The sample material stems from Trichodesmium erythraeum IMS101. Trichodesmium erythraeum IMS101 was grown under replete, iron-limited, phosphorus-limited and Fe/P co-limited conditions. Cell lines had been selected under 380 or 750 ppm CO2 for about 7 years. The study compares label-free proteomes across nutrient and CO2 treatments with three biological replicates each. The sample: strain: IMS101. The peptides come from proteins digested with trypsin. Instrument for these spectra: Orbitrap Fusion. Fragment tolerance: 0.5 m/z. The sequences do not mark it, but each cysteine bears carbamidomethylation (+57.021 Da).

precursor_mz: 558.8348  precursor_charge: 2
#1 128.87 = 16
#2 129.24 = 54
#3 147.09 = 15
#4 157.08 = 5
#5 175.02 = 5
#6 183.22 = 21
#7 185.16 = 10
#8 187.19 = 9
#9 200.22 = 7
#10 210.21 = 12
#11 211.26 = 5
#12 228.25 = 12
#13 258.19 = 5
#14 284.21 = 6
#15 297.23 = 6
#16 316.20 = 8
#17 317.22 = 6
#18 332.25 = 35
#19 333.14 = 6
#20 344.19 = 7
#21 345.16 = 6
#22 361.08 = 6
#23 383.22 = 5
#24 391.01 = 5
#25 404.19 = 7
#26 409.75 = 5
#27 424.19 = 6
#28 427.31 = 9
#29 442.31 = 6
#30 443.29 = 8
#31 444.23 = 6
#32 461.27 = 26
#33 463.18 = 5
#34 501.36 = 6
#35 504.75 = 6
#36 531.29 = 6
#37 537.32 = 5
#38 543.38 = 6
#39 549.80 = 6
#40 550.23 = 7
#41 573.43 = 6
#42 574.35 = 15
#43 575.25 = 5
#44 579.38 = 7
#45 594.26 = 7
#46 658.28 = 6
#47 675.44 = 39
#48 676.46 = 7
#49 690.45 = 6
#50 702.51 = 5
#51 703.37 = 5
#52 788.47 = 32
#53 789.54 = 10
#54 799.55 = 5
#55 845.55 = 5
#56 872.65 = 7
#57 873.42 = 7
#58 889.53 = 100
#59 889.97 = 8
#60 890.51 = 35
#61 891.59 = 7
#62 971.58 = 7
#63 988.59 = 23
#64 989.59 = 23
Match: KVTITIEGQK - 99%
Modified residues: none; Molecular formula: C49H89N13O16; Error: +0.0 ppm; Share of listed intensity explained: 56%; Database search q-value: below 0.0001; Source protein: Large ribosomal subunit protein uL6 (rplF, Q110C1); Position in protein: 14-23; Neutral mass: 1115.655 Da
Matched peaks: 129.24 y1-H2O or y2-H2O++; 147.09 y1; 200.22 a2; 210.21 b2-H2O; 228.25 b2; 258.19 y2-NH3; 332.25 y3; 442.31 b4; 443.29 y4-H2O; 461.27 y4; 543.38 b5; 574.35 y5; 575.25 y5 isotope; 658.28 y6-NH3; 675.44 y6; 676.46 y6 isotope; 788.47 y7; 789.54 y7 isotope; 889.53 y8; 971.58 y9-NH3; 988.59 y9